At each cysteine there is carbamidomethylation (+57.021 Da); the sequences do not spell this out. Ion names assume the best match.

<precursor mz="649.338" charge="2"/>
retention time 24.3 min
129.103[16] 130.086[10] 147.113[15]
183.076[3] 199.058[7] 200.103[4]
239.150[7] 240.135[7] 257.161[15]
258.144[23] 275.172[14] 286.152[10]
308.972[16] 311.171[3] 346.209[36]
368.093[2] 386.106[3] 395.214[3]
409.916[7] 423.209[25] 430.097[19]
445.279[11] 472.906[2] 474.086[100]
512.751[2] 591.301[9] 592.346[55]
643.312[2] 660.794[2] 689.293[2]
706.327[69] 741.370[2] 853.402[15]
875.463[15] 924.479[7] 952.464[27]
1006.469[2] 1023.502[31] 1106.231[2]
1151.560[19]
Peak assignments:
m/z 706.327: b(6)+
m/z 592.346: y(5)+
m/z 346.209: y(3)+
m/z 1023.502: b(9)+
m/z 952.464: b(8)+
m/z 423.209: b(3)+
m/z 258.144: y(2)-NH3+
m/z 1151.560: b(10)+
m/z 129.103: y(1)-H2O+
m/z 875.463: y(8)+
m/z 257.161: y(2)-H2O+
m/z 853.402: b(7)+
m/z 147.113: y(1)+
m/z 275.172: y(2)+
m/z 445.279: y(4)+
m/z 130.086: y(1)-NH3+
m/z 286.152: b(2)+
m/z 591.301: b(5)+
m/z 200.103: int. AQ
m/z 395.214: a(3)+
m/z 1006.469: b(9)-NH3+
Top hit: REHPADFVAQK
Conf.: 0.99
Calculated monoisotopic mass: 1296.6575 Da
Intensity explained: 68%
Bond coverage: 8 of 10
Measured neutral mass: 1296.661 Da
Stretches of unproven order: R1-E2, P4-A5

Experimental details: organism=Homo sapiens. Proteolytic enzyme: trypsin. Fragmentation mode: HCD.